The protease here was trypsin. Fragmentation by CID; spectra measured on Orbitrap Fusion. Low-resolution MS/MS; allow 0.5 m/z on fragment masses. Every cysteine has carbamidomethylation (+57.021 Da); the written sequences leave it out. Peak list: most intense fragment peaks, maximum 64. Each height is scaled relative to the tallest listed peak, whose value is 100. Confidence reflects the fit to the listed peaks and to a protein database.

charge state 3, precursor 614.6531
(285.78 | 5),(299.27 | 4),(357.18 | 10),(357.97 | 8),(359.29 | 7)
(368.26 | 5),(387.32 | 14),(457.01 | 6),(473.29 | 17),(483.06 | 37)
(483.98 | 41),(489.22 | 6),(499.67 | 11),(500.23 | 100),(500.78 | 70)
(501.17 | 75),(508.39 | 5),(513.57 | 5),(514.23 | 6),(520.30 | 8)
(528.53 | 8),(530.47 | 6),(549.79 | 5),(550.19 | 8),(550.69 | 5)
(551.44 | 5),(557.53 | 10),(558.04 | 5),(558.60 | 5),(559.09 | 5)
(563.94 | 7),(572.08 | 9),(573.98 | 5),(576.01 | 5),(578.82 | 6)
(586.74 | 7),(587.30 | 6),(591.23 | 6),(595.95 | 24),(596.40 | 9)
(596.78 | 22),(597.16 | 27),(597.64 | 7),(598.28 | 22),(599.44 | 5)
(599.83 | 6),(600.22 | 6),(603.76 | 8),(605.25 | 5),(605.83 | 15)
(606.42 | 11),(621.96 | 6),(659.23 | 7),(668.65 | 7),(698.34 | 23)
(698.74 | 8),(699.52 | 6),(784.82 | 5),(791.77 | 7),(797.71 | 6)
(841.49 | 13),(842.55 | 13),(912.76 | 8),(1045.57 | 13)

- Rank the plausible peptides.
  #1 RMVPMNNSDVPQPTKK [99%]

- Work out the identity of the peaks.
  y4+ (473.29), y6+ (698.34), y9++ (500.23), y10++ (557.53), b3+ (387.32), b4+ (483.98), b9+ (1045.57), b5-H2O+ (597.16)

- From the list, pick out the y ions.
  y4, y6, y9 and y10.

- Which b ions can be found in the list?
  b3, b4 and b9.